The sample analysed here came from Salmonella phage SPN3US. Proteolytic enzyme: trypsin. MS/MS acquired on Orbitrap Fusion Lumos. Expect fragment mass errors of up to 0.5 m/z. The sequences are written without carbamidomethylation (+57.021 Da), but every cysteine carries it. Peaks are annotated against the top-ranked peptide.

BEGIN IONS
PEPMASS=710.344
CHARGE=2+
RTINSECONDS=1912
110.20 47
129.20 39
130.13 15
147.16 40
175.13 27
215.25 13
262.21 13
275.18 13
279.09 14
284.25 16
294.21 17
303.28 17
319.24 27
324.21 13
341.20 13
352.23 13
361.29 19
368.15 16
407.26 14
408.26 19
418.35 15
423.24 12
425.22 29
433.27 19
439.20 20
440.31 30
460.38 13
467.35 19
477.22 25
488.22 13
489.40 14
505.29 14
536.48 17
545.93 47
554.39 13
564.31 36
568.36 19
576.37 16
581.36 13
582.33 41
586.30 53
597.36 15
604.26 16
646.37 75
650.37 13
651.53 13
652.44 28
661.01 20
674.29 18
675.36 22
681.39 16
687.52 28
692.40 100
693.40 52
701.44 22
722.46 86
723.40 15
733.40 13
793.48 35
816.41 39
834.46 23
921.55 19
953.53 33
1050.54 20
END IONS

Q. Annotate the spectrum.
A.
- 110.20: imm(H)
- 129.20: y1-H2O
- 147.16: y1
- 262.21: y2
- 319.24: y3
- 439.20: a4
- 467.35: b4
- 489.40: y5
- 545.93: y10 2+
- 568.36: y6-H2O
- 576.37: a5
- 586.30: y6
- 604.26: b5
- 661.01: y12 2+
- 687.52: y7
- 701.44: p-H2O 2+
- 733.40: b6
- 816.41: y8
- 834.46: b7
- 953.53: y9

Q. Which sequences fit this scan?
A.
* VTEHHETPGLGDK	0.99